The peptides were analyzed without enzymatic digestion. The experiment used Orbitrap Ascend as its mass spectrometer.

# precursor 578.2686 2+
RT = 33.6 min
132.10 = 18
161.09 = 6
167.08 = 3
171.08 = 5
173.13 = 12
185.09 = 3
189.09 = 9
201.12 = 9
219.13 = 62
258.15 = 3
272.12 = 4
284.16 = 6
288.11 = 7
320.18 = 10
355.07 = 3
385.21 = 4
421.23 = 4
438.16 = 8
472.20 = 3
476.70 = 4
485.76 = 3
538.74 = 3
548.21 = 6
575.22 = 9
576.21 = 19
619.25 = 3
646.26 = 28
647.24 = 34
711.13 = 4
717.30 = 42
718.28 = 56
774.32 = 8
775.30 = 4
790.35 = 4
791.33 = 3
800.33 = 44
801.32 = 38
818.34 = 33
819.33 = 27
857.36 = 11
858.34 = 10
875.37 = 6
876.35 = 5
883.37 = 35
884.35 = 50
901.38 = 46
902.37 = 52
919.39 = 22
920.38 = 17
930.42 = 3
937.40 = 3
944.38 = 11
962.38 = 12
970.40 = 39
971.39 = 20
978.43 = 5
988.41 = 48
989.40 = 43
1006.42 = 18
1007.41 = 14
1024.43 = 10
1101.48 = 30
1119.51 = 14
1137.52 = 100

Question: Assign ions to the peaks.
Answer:
y1 +L: 132.10
y2 +S: 219.13
y3 +T: 320.18
y4 +T: 421.23
y9: 930.42
b9: 937.40
b10 +S: 1024.43
y2-H2O: 201.12
b5-H2O: 575.22
b5-NH3: 576.21
b5-H2O++: 288.11
b6-H2O: 646.26
b6-NH3: 647.24
b7-H2O: 717.30
b7-NH3: 718.28
b8-H2O: 818.34
b8-NH3: 819.33
b9-H2O: 919.39
b9-NH3: 920.38
b10-H2O: 1006.42
b10-NH3: 1007.41

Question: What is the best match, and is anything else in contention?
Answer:
1) QPDDHAATTSL (99%)